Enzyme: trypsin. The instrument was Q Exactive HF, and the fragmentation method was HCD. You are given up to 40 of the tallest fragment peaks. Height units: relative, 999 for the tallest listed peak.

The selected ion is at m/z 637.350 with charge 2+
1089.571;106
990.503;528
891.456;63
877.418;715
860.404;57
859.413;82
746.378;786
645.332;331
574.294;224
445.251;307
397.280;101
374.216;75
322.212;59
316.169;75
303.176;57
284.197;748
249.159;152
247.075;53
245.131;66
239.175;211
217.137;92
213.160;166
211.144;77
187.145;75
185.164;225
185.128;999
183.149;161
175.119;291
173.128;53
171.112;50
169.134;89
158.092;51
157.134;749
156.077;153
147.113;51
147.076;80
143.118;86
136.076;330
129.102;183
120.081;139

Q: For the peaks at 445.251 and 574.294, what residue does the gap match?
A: It works out to 129.043, which fits glutamate (E) (residue mass 129.043).

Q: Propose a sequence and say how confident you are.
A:
1) ALVLMTAEAAQR - very strong

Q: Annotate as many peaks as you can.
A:
157.134 a2+
158.092 y1-NH3+
175.119 y1+
185.128 b2+
185.164 int LV-CO
213.160 int LV
217.137 int LM-CO
245.131 int LM
284.197 b3+
303.176 y2+
374.216 y3+
397.280 b4+
445.251 y4+
574.294 y5+
645.332 y6+
746.378 y7+
859.413 y8-H2O+
877.418 y8+
990.503 y9+
1089.571 y10+

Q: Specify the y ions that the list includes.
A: y1, y2, y3, y4, y5, y6, y7, y8, y9 and y10.